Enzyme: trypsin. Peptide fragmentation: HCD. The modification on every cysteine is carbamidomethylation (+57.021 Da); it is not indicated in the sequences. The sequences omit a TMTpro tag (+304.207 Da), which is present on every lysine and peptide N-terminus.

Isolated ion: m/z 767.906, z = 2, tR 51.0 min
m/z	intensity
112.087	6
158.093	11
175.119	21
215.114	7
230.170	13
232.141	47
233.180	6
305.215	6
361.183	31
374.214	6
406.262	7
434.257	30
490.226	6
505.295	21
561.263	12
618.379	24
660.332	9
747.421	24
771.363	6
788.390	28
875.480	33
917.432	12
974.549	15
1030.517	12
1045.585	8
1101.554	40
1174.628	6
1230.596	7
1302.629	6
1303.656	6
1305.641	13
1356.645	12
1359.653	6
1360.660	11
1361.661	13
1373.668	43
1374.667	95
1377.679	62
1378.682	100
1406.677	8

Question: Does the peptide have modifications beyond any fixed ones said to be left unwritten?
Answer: No modification to report.

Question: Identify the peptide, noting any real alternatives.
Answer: EALEQVAEEGR
Confidence in the match: confident

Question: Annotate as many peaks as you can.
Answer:
112.087: Imm-R-NH3
158.093: y1-NH3
175.119: y1
215.114: y2-NH3
232.141: y2
305.215: whole tag
361.183: y3
406.262: a1
434.257: b1
490.226: y4
505.295: b2
561.263: y5
618.379: b3
660.332: y6
747.421: b4
771.363: y7-NH3
788.390: y7
875.480: b5
917.432: y8
974.549: b6
1030.517: y9
1045.585: b7
1101.554: y10
1174.628: b8

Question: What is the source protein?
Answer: Inositol 1,4,5-trisphosphate receptor-interacting protein (ITPRIP, Q8IWB1, Homo sapiens), residues 67 to 77.